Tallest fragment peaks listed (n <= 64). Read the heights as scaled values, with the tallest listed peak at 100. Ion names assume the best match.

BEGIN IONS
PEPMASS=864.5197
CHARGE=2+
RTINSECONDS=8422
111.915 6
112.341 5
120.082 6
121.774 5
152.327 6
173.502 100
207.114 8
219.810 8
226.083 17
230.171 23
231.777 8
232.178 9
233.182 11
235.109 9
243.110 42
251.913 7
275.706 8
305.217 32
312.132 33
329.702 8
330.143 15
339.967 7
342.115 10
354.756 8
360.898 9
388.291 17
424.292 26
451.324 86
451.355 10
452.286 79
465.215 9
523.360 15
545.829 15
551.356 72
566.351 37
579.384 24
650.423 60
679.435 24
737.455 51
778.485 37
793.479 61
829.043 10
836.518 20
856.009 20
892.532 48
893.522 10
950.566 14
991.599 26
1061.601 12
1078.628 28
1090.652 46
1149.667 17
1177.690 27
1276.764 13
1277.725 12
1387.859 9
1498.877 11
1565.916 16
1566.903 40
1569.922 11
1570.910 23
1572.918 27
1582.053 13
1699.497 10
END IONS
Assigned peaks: 451.324 (y1 +K[+304.2071]), 579.384 (y2 +Q), 737.455 (y4 +SA), 836.518 (y5 +V), 950.566 (y6 +N), 1177.690 (y8 +VQ), 1276.764 (y9 +V), 452.286 (b1 +[+304.2071]-F), 551.356 (b2 +V), 650.423 (b3 +V), 778.485 (b4 +Q), 892.532 (b5 +N), 991.599 (b6 +V), 1078.628 (b7 +S), 1149.667 (b8 +A), 1277.725 (b9 +Q), 1061.601 (b7-17), 424.292 (a1), 523.360 (a2), 856.009 (parent-17^2), 243.110 (internal QN), 120.082 (Imm-F), 305.217 (tag ion)
Peptide call: [+304.2071]-FVVQNVSAQK[+304.2071] [almost certain]
PTMs: a TMTpro tag on the N-terminus and a TMTpro tag on K10; Mass error: +1.2 ppm; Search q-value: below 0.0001; From protein: Heat shock protein 105 kDa (Hsph1, Q61699); Residues: 462-471; Species: Mus musculus

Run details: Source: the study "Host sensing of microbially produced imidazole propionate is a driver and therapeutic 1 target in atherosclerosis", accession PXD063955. Sample from Mus musculus. The digesting enzyme was trypsin. Spectra were recorded on Orbitrap Fusion using HCD fragmentation.